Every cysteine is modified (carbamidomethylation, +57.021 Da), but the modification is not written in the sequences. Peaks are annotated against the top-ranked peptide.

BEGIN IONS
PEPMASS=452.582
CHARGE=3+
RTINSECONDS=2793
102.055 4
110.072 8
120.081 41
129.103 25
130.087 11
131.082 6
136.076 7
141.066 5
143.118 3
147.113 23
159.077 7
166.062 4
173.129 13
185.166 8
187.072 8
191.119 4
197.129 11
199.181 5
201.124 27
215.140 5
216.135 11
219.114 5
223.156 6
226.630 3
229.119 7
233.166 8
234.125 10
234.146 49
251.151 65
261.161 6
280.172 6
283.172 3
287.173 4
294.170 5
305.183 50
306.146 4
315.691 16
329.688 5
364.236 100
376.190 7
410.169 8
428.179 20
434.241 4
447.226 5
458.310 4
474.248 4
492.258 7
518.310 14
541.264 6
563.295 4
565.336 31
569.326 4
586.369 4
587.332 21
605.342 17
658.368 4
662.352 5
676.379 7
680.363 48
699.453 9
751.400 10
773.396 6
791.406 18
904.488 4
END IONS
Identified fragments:
y1 +K: 147.113
y2 +S: 234.146
y3 +A: 305.183
y4²⁺ +F: 226.630
y5 +L: 565.336
y5²⁺: 283.172
y6 +D: 680.363
y7 +A: 751.400
b2 +LH: 251.151
b3 +I: 364.236
b5 +PG: 518.310
b6 +S: 605.342
b7 +A: 676.379
b8 +D: 791.406
b9 +L: 904.488
y1-H2O: 129.103
y1-NH3: 130.087
y2-H2O: 216.135
y3-H2O: 287.173
y4-H2O: 434.241
y6-H2O: 662.352
b6-H2O: 587.332
b6-H2O²⁺: 294.170
b7-H2O: 658.368
b7-H2O²⁺: 329.688
b8-H2O: 773.396
a2: 223.156
int. SA-CO: 131.082
int. SA-H2O: 141.066
int. SA: 159.077
int. AD: 187.072
int. FA-CO: 191.119
int. DL-CO: 201.124
int. FA: 219.114
int. DL: 229.119
int. LF-CO: 233.166
int. LF: 261.161
int. FAS: 306.146
int. DLF: 376.190
int. PGSAD: 428.179
int. ADLF: 447.226
int. PGSADL: 541.264
H immonium: 110.072
F immonium: 120.081
What it could be:
#1 LHIPGSADLFASK (confidence 0.99)
Elemental formula: C62H98N16O18
Theoretical neutral mass: 1354.7245 Da
Matched intensity: 84%
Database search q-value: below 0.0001
Order taken from the database: L1-H2, P4-G5

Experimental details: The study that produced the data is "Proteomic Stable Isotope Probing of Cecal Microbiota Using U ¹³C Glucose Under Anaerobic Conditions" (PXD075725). Conditions of this sample: organism: mouse cecal microbiota; treatment: 100% U-13C glucose labelling; medium: deoxygenated M9 medium with 0.3 g/L sodium thioglycolate; setting: anaerobic incubation. Proteolysis was carried out with trypsin. For these measurements the instrument was Orbitrap Fusion Lumos and fragmentation was done by HCD.